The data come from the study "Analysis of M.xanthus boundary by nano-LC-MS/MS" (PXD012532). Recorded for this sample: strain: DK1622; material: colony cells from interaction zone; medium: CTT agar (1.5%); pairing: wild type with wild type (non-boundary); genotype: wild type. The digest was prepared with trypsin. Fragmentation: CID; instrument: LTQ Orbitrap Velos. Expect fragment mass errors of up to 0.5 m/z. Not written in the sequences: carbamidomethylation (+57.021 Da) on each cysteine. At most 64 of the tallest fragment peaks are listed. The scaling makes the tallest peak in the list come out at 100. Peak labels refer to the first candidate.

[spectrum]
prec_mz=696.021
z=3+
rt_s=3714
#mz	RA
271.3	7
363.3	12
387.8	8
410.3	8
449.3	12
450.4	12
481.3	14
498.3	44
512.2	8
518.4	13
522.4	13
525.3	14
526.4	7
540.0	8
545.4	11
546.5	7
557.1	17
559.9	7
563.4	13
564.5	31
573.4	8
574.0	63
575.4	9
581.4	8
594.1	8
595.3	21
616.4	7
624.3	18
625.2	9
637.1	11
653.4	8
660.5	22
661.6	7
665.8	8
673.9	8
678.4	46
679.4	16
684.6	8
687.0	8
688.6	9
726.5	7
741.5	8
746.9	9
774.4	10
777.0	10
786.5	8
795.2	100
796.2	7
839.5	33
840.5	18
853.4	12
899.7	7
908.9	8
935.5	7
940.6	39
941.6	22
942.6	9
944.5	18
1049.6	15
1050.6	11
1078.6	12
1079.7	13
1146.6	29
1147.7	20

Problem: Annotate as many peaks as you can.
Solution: y3 363.3, y5 563.4, y6 660.5, y7 774.4, y7++ 387.8, y10 1049.6, y10++ 525.3, y11 1146.6, y11++ 574.0, y12++ 624.3, y15++ 795.2, b3 271.3, b6 498.3, b7 595.3, b8 726.5, b9 839.5, b10 940.6, y5-H2O 545.4, b6-NH3 481.3, y6 13C 661.6, b9 13C 840.5, b10 13C 941.6, y10 13C 1050.6, y11 13C 1147.7

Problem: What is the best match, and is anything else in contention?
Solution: AQAAGVPMITPSSTNPTVTDK
ID confidence: 99%